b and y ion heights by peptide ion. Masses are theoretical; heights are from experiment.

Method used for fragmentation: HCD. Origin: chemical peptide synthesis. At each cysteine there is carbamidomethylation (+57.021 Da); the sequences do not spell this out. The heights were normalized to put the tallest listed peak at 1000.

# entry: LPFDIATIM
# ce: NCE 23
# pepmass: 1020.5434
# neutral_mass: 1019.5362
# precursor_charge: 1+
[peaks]
(473.239 : 186) b4
(586.324 : 296) b5
(657.361 : 399) b6
(758.408 : 641) b7
(871.492 : 1000) b8
END

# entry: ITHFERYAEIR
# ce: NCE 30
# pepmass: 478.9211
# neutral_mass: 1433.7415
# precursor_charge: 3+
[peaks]
(175.119 : 114) y1
(215.139 : 77) b2
(288.203 : 329) y2
(352.198 : 27) b3
(404.227 : 68) y6(2+)
(417.246 : 35) y3
(468.749 : 139) y7(2+)
(488.283 : 39) y4
(542.283 : 843) y8(2+)
(574.280 : 28) b9(2+)
(610.812 : 1000) y9(2+)
(651.346 : 46) y5
(661.336 : 934) y10(2+)
(1147.553 : 11) b9
END

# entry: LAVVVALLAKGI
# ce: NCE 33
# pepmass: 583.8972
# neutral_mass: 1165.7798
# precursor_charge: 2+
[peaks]
(132.102 : 157) y1
(185.128 : 1000) b2
(189.123 : 222) y2
(284.197 : 934) b3
(317.218 : 426) y3
(383.265 : 435) b4
(388.255 : 291) y4
(482.334 : 127) b5
(501.340 : 194) y5
(527.355 : 37) y11(2+)
(553.371 : 140) b6
(614.424 : 152) y6
(666.455 : 78) b7
(685.461 : 306) y7
(784.529 : 333) y8
(883.598 : 210) y9
(982.666 : 81) y10
(1035.693 : 26) b11
(1053.703 : 50) y11
END